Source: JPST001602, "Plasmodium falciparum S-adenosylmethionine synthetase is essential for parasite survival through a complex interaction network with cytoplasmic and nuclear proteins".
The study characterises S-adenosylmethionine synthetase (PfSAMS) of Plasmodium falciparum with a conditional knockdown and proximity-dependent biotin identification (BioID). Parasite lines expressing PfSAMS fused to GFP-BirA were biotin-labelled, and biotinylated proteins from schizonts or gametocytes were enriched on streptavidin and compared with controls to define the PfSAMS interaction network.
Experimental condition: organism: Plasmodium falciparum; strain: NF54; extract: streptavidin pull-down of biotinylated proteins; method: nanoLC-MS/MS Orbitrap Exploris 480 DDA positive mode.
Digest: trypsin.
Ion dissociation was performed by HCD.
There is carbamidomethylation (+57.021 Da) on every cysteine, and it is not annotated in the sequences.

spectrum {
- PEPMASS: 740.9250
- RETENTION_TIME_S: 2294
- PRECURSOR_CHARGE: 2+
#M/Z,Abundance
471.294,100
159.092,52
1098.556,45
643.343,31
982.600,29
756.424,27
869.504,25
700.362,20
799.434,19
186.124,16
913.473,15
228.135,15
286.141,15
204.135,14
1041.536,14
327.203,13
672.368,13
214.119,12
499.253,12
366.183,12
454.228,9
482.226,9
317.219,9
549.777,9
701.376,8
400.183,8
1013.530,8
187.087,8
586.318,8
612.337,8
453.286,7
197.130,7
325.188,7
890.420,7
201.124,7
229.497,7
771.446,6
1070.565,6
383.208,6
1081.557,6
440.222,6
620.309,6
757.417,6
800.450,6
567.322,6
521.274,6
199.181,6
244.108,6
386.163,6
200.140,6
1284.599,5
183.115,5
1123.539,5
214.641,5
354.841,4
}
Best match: GDINVLLLGDPGLGK (confidence 99%)
Chemical formula: C66H113N17O21
Theoretical neutral mass: 1479.8297 Da
Precursor error: +3.9 ppm
Intensity explained: 50%
Bond coverage: 10 of 14
Precursor neutral mass: 1479.835 Da
Residues whose order the peaks leave open: G1-I3, P11-G12, G14-K15
What each peak is:
471.29	y5
643.34	y7
982.60	y10
756.42	y8
869.50	y9
186.12	y2-H2O
228.14	internal IN
286.14	b3
204.14	y2
327.20	internal INV
214.12	internal NV
499.25	b5
482.23	b5-NH3
317.22	y3
400.18	b4
586.32	y6
612.34	b6
325.19	internal PGLG
200.14	internal IN-CO